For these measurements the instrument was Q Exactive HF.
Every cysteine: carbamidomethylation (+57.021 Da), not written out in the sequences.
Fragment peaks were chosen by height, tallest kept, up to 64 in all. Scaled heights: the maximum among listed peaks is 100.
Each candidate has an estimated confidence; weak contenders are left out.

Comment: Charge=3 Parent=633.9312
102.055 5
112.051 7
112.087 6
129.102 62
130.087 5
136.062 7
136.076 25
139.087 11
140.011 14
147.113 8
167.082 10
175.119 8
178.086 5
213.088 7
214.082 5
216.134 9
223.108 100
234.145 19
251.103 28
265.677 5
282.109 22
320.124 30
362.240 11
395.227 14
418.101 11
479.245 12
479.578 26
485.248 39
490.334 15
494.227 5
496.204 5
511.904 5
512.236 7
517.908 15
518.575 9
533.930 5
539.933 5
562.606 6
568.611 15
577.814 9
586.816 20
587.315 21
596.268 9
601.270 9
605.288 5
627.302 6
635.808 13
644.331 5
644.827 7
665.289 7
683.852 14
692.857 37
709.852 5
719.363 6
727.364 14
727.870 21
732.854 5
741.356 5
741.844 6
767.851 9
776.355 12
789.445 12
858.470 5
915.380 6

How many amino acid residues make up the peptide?
Number of residues: 16.

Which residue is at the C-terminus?
Lysine, K.

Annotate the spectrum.
y1 147.113 | y2 234.145 | y3 362.240 | y4 490.334 | y7 789.445 | y7++ 395.227 | y11++ 635.808 | y13++ 741.844 | b2 251.103 | b3 418.101 | y1-H2O 129.102 | y1-NH3 130.087 | y2-H2O 216.134 | y8-H3PO4 858.470 | y11-H3PO4++ 586.816 | y12-H3PO4++ 644.331 | y13-H3PO4++ 692.857 | y14-H3PO4++ 776.355 | b3-H3PO4 320.124 | a2 223.108 | parent-H3PO4+++ 601.270 | internal PD 213.088 | immonium E 102.055 | immonium Y 136.076 | y11-H3PO4++ M+1 587.315 | y12-H3PO4++ M+1 644.827

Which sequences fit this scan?
  SYS(+79.97)PDGKES(+79.97)PSDKKSK: firm, 99%

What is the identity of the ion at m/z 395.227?
The ion at m/z 395.227 is y7++, corresponding to the last 7 residues (PSDKKSK), charge 2+.

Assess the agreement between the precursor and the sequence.
The error is +0.9 ppm, given a calculated m/z of 633.9306.

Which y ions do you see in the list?
y1, y2, y3, y4, y7, y11 and y13.